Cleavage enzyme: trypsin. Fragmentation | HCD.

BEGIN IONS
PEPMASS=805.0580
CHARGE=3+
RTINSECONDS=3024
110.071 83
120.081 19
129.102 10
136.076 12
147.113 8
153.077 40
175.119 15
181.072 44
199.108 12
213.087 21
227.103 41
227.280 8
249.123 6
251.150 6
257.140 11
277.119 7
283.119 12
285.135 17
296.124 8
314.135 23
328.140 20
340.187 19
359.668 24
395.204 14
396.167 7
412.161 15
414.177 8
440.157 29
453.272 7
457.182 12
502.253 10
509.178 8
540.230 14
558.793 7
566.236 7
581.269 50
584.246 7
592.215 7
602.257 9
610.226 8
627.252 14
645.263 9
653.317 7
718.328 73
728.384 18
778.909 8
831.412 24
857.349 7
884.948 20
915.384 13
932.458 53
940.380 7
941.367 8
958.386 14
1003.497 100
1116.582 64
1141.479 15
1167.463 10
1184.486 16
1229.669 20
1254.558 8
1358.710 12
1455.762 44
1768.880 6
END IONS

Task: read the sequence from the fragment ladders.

The neutral mass calculated from the precursor m/z 805.0580 and charge 3+ is 2412.152 Da.

From the C-terminus, the y series, with water plus one proton (19.018) as its origin:
y1 175.119: +156.101 = R
y3 395.204: +220.085 = a gap that could be G + Y
y 581.269: +186.065 = a gap that could be W, or A + D, or E + G
y 718.328: +137.059 = H
y 831.412: +113.084 = L/I
y 932.458: +101.046 = T
y 1003.497: +71.039 = A
y 1116.582: +113.085 = L/I
y 1229.669: +113.087 = L/I
y 1358.710: +129.041 = E
y 1455.762: +97.052 = P
y 1768.880: +313.118 = unidentified residues
Interval from the last y ion to the full peptide (MH+): 644.28 = unidentified residues

b ladder, starting at 1.007 for a proton, read from the N-terminus:
b1 181.072: +180.065 = H with the terminal +43.01
b2 328.140: +147.068 = F
b3 457.182: +129.042 = E
b5 645.263: +188.081 = a gap that could be G + M, or S + T
b7 857.349: +212.086 = a gap that could be D + P
b8 958.386: +101.037 = T
b10 1184.486: +226.100 = a gap that could be E + P

Putting the steps together: (carb)-HFE[188.081][212.086]TPELLATLH[186.065][220.085]R. This is not a full sequence. Read L as L or I.

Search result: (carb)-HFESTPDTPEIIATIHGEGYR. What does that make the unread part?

ST accounts for the 188.081 gap (calc. 188.080).
PD accounts for the 212.086 gap (calc. 212.080).
GE accounts for the 186.065 gap (calc. 186.064).
GY accounts for the 220.085 gap (calc. 220.085).
Total: 2412.135 Da calculated, 2412.152 Da from the precursor.

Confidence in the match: 0.85
Peak labels: 110.071 (immonium H), 120.081 (immonium F), 136.076 (immonium Y), 153.077 (a1), 175.119 (y1), 181.072 (b1), 199.108 (internal TP), 213.087 (internal PD), 227.103 (internal PE), 249.123 (internal FE-CO), 251.150 (internal IH), 277.119 (internal FE), 296.124 (internal TPD-H2O), 314.135 (internal TPD), 328.140 (b2), 340.187 (internal PEI), 359.668 (y6²⁺), 395.204 (y3), 453.272 (internal PEII), 457.182 (b3), 502.253 (y9²⁺), 540.230 (internal PDTPE), 558.793 (y10²⁺), 581.269 (y5), 627.252 (b5-H2O), 645.263 (b5), 653.317 (internal PDTPEI), 718.328 (y6), 728.384 (y13²⁺), 778.909 (y14²⁺), 831.412 (y7), 857.349 (b7), 884.948 (y16²⁺), 932.458 (y8), 940.380 (b8-H2O), 958.386 (b8), 1003.497 (y9), 1116.582 (y10), 1184.486 (b10), 1229.669 (y11), 1358.710 (y12), 1455.762 (y13), 1768.880 (y16)